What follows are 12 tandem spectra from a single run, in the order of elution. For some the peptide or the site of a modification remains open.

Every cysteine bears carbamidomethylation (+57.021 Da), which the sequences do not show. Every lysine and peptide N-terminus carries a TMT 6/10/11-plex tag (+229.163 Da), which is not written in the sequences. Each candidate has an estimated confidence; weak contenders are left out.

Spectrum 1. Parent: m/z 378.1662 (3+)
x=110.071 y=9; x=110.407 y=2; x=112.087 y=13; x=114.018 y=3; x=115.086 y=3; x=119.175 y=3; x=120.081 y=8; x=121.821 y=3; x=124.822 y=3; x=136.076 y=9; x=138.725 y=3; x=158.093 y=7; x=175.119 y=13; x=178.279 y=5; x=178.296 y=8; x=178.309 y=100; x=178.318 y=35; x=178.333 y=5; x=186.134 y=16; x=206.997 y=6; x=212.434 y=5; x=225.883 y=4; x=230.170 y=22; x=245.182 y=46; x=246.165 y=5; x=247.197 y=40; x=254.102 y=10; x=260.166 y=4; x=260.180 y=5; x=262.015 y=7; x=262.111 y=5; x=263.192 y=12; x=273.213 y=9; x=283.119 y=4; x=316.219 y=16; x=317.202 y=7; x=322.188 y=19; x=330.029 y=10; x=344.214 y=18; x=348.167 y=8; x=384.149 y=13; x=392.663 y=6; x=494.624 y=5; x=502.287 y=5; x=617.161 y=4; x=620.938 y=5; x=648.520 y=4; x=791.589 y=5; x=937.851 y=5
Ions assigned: nothing assigned
Proposed peptides: unidentified
Observed mass: 1131.477 Da

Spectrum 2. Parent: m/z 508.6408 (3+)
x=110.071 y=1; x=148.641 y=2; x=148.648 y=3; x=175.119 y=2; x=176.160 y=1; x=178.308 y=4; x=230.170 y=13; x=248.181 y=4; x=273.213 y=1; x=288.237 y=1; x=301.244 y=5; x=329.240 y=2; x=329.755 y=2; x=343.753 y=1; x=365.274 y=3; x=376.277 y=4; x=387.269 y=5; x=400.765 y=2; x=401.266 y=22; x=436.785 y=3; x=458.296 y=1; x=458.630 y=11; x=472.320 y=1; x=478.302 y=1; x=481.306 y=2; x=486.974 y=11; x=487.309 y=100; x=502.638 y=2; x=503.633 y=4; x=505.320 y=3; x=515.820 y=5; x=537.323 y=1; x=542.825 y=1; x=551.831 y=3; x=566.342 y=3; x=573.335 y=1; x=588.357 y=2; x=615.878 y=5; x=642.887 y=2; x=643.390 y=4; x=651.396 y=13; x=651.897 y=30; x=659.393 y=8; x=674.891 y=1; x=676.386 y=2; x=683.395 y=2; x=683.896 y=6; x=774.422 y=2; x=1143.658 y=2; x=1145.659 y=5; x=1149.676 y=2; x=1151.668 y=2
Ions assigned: {"tag ion": 230.170, "a1": 301.244, "b1": 329.240, "b2²⁺": 343.753, "y1": 376.277, "b3²⁺": 401.266, "b4²⁺": 436.785, "y2-H2O": 487.309, "precursor-H2O³⁺": 502.638, "y2": 505.320, "y3-CH4SO": 588.357, "y4-CH4SO": 659.393, "y5-CH4SO": 774.422}
Proposed peptides:
- VKDAM[Oxidation]EK: moderate
Observed mass: 1522.901 Da

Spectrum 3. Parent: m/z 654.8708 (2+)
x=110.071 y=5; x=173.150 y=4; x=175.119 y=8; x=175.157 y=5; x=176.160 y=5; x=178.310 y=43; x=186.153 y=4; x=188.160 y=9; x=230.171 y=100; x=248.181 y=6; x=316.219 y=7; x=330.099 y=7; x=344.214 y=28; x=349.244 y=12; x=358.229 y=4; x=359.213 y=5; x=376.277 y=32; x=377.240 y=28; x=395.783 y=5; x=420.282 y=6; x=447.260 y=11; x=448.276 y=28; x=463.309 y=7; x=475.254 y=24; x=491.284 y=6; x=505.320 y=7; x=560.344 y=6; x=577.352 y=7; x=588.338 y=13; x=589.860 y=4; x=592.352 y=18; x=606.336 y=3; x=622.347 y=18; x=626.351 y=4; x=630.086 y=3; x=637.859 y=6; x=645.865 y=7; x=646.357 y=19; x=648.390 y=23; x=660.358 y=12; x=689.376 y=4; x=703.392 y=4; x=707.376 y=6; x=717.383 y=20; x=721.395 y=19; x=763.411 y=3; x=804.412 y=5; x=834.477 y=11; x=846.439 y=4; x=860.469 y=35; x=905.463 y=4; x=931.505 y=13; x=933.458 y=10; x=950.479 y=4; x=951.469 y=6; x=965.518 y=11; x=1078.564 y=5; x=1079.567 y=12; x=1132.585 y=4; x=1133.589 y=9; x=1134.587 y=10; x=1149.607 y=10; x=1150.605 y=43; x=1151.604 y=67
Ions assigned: {"tag ion": 230.171, "a1": 316.219, "b1": 344.214, "y1": 376.277, "a2": 447.260, "b2": 475.254, "y2": 505.320, "a3": 560.344, "b3": 588.338, "y3": 592.352, "precursor-H2O²⁺": 645.865, "precursor-NH3²⁺": 646.357, "b4": 717.383, "y4": 721.395, "b5": 804.412, "y5": 834.477, "a6": 905.463, "b6": 933.458, "y6": 965.518}
Proposed peptides:
- NMIESEK: high
Calculated mass: 1307.7161 Da; Observed mass: 1307.727 Da
Probably mixed in: FAPDANSK (2+), giving b2 448.276, y2 463.309, y3 577.352, y4 648.390, b4 660.358, y5 763.411, y6 860.469, y7 931.505

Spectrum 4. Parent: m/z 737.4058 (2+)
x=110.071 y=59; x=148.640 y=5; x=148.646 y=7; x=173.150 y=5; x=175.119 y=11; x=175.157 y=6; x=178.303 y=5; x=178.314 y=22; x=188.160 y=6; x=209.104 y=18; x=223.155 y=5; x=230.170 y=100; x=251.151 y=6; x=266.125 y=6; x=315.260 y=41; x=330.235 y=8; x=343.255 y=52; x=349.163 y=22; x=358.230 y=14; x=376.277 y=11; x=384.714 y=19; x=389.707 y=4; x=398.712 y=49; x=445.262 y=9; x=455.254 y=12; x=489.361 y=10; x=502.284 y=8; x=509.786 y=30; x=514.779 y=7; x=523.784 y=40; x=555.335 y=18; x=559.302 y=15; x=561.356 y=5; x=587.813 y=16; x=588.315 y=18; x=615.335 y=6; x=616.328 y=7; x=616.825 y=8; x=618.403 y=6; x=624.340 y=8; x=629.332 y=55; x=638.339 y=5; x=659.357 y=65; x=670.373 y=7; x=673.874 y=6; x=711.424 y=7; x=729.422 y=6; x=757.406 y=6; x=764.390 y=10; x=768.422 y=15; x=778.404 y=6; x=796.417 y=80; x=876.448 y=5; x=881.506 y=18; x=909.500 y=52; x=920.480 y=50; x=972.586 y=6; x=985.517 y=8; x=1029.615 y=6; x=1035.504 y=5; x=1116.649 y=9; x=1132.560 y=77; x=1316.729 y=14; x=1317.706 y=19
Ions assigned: nothing assigned
Proposed peptides: no peptide assigned
Observed mass: 1472.797 Da
A peptide near this m/z would explain some peaks: QSGPASVEIK (2+), giving y1 376.277, b2 445.262, y2 489.361, b3 502.284, y3 618.403, b5 670.373, b6 757.406, y7 972.586, b8 985.517, y8 1029.615, y9 1116.649

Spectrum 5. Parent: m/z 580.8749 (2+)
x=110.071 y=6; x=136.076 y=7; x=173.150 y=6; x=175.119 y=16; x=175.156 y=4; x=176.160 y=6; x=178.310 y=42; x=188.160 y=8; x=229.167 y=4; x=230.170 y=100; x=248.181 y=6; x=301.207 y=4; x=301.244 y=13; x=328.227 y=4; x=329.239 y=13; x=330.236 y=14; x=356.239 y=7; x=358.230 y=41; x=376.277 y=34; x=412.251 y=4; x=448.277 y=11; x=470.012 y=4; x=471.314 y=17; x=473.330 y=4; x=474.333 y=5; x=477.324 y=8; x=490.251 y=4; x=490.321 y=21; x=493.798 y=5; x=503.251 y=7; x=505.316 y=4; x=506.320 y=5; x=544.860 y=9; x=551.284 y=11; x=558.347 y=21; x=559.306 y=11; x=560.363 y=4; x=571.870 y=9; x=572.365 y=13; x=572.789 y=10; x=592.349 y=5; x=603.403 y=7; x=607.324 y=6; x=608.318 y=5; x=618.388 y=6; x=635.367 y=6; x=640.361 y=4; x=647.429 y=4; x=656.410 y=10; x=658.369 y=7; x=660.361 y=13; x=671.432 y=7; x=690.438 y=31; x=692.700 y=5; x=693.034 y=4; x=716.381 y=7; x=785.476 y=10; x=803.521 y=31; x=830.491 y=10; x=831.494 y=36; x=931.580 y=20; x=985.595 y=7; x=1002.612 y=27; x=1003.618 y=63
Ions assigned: {"tag ion": 230.170, "a1": 330.236, "b1": 358.230, "y1": 376.277, "b2": 471.314, "y3": 490.321, "precursor-H2O²⁺": 571.870, "b3": 572.365, "b4": 671.432, "y5": 690.438, "b6": 785.476, "y6": 803.521}
Proposed peptides:
- QLTVGGK: very low
Observed mass: 1159.735 Da

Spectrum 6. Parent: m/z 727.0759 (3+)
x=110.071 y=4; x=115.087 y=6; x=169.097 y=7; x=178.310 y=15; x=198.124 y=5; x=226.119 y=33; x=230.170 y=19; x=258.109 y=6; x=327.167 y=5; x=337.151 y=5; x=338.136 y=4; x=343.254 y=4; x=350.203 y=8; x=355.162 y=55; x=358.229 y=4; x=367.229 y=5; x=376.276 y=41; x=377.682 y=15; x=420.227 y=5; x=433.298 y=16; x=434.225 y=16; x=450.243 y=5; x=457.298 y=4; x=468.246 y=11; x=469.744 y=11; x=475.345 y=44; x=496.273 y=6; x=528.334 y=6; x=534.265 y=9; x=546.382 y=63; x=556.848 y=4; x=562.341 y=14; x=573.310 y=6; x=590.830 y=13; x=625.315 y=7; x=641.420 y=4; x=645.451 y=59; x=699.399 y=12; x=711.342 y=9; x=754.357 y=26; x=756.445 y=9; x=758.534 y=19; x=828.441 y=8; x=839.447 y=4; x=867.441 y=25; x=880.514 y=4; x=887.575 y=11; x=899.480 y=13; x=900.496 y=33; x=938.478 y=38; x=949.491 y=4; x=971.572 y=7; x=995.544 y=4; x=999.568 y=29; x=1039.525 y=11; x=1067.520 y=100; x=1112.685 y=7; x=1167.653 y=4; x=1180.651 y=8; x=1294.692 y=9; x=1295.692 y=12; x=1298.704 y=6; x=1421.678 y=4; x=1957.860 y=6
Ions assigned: nothing assigned
Proposed peptides: unidentified
Observed mass: 2178.206 Da
A peptide near this m/z would explain some peaks: QVALDSGVPAIAEHEGK (3+), giving y1 376.276, y2 433.298, b2 457.298, b3 528.334, y3 562.341, b4 641.420, y4 699.399, b5 756.445, y5 828.441, y6 899.480, b7 900.496, b8 999.568, b10 1167.653, y9 1180.651

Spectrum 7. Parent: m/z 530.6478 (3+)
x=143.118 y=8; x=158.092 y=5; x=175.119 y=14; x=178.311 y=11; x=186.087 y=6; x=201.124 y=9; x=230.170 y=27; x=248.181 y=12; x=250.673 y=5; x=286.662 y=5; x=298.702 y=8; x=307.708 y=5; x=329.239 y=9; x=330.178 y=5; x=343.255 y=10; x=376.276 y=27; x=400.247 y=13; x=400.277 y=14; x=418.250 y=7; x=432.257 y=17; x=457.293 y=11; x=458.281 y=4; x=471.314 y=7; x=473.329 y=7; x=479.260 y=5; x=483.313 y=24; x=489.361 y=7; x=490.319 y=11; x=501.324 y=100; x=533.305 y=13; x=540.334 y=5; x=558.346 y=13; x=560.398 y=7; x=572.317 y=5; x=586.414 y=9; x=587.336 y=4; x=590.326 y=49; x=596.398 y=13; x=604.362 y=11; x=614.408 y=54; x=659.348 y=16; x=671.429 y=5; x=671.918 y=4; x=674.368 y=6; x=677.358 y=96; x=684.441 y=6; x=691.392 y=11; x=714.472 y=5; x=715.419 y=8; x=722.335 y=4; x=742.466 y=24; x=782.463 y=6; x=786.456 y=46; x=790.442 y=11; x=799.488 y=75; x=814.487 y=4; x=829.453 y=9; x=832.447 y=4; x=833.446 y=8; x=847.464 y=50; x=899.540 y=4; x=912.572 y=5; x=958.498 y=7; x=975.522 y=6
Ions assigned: {"tag ion": 230.170, "b1": 343.255, "y1": 376.276, "b2": 471.314, "y2": 490.319, "b3-H2O": 540.334, "b3": 558.346, "y3-NH3": 587.336, "y3": 604.362, "b4": 671.429, "y4-NH3": 674.368, "y4": 691.392, "b5": 786.456, "b6": 899.540}
Proposed peptides:
- LQSLDLSNNK: very high
Calculated mass: 1588.9190 Da; Observed mass: 1588.922 Da
Probably mixed in: VATIQGLSGTGSLR (3+), giving y1 175.119, b2 400.277, y4 432.257, b3 501.324, y5 533.305, y6 590.326, b4 614.408, y7 677.358, b5 742.466, y8 790.442, b6 799.488, y9 847.464, b7 912.572, y10 975.522

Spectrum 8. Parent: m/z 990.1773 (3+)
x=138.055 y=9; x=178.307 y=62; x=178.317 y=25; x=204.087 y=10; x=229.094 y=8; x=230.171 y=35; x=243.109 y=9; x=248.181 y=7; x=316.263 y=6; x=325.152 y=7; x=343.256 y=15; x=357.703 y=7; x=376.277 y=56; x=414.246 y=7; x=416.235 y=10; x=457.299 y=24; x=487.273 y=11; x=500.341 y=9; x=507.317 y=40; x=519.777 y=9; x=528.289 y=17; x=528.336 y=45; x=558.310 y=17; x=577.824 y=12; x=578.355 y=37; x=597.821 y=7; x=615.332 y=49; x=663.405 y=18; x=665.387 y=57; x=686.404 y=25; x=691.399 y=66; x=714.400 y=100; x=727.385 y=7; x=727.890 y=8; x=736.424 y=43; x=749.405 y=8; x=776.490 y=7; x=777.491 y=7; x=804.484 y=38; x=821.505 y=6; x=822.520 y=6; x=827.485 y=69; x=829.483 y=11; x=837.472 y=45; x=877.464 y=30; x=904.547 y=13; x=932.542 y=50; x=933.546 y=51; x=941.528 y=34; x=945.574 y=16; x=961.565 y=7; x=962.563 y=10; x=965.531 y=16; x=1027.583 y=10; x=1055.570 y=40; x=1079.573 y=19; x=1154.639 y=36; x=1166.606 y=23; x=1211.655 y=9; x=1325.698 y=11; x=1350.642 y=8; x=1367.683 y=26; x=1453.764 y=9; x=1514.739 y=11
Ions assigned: {"internal-NN": 229.094, "tag ion": 230.171, "internal-NQ": 243.109, "y1": 376.277, "b2": 416.235, "b3": 487.273, "y2": 507.317, "b4": 558.310, "y3": 578.355, "b5": 615.332, "y4": 665.387, "a6": 686.404, "b6": 714.400, "y5": 736.424, "b7": 827.485, "y6": 837.472, "b8": 941.528, "y7": 965.531, "b9": 1055.570, "y8": 1079.573, "b10": 1154.639, "y9": 1166.606, "b11": 1211.655, "b12": 1325.698, "y11": 1367.683, "b13": 1453.764, "y12": 1514.739}
Proposed peptides:
- GEAAGVINNVGNQFSNSNQTASAMK as its M+1 isotope: high
Calculated mass: 2966.4922 Da; Observed mass: 2967.510 Da (M+1 peak)

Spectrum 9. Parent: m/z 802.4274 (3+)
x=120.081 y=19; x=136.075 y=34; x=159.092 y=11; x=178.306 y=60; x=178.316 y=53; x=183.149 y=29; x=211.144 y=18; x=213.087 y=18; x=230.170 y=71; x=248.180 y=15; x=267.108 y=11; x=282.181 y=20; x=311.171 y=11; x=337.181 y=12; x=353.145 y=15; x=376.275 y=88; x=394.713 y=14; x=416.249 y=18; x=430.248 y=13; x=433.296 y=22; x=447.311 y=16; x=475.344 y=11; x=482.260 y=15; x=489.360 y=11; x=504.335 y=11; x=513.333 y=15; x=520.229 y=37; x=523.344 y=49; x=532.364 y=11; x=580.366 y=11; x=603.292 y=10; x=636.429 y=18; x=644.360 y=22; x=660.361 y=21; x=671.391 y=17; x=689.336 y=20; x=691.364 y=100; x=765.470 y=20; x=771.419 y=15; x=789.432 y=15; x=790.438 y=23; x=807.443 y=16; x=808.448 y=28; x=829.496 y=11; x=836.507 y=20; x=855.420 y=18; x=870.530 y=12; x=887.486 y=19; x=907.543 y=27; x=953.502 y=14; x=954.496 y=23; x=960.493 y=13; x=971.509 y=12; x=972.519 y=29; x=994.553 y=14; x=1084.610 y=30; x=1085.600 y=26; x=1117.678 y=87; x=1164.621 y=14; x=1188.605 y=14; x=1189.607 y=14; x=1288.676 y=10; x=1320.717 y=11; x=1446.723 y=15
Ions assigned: nothing assigned
Proposed peptides: unidentified
Observed mass: 2404.260 Da

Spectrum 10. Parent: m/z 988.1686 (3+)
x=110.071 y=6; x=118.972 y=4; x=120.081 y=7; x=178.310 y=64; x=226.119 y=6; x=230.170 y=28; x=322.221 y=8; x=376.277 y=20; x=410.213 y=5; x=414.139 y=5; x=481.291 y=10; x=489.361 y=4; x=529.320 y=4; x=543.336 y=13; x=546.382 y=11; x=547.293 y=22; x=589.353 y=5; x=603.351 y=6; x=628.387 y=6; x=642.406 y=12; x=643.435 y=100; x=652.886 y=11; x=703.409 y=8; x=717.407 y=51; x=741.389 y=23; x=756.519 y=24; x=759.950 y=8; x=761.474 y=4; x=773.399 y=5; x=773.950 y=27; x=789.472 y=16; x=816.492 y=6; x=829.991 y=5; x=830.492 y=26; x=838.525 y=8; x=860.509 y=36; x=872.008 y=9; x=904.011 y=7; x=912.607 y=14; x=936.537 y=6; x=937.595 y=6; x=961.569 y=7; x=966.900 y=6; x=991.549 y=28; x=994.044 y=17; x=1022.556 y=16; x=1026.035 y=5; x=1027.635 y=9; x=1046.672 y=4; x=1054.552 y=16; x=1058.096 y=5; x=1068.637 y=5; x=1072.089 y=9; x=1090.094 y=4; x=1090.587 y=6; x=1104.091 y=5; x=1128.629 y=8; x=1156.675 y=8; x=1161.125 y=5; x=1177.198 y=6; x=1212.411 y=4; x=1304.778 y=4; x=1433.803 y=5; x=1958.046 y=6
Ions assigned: nothing assigned
Proposed peptides: no confident match
Observed mass: 2961.484 Da

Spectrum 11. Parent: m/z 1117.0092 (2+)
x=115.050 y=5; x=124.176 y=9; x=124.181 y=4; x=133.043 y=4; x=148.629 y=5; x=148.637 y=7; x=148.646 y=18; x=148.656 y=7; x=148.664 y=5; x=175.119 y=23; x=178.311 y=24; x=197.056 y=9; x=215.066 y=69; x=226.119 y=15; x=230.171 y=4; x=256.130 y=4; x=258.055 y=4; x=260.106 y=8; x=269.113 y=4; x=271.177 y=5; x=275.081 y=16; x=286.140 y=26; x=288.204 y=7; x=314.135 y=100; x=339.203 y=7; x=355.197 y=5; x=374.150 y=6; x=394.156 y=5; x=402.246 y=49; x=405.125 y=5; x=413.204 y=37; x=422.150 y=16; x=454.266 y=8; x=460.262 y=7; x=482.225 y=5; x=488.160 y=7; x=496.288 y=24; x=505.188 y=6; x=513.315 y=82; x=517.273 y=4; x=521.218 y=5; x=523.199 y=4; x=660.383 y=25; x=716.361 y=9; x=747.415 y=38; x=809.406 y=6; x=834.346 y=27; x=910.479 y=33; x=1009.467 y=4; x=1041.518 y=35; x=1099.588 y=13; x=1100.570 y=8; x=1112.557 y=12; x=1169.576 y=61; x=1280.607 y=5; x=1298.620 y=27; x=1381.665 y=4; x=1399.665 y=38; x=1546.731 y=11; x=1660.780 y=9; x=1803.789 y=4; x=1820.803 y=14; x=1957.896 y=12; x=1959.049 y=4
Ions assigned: nothing assigned
Proposed peptides: not identified
Observed mass: 2232.004 Da

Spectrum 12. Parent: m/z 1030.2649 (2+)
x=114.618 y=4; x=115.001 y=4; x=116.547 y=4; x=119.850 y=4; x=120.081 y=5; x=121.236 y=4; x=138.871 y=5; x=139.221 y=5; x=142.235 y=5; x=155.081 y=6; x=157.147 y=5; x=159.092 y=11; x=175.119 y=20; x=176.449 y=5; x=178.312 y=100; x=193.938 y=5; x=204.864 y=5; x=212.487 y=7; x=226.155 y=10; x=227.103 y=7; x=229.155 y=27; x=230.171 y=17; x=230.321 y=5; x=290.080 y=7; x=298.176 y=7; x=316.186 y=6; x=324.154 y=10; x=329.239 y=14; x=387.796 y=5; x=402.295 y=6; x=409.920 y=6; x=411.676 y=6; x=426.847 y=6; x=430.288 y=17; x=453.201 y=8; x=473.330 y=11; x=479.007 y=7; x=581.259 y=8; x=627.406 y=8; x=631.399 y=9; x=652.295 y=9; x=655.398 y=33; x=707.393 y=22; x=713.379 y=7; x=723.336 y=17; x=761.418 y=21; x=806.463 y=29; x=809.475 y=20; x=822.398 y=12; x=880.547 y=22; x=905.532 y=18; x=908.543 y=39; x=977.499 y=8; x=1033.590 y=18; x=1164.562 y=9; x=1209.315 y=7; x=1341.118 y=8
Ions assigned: nothing assigned
Proposed peptides: unidentified
Observed mass: 2058.515 Da

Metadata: Species of origin: Arabidopsis thaliana. The study asks how the phytochromobilin synthase gene HY2 takes part in the salt stress response of Arabidopsis. Seedlings of wild type (Col-4) and the hy2 mutant were treated with 200 mM NaCl or water (mock) for 5 h. Proteins were compared by TMT6-labelled quantitative proteomics with peptide pre-fractionation. Conditions of this sample: strain: Col-4; material: seedlings; genotype: wild type; medium: half-strength Murashige and Skoog, 1% sucrose, agar; fraction: 5. Cleavage enzyme: trypsin. Which instrument and fragmentation? Orbitrap Fusion Lumos and HCD.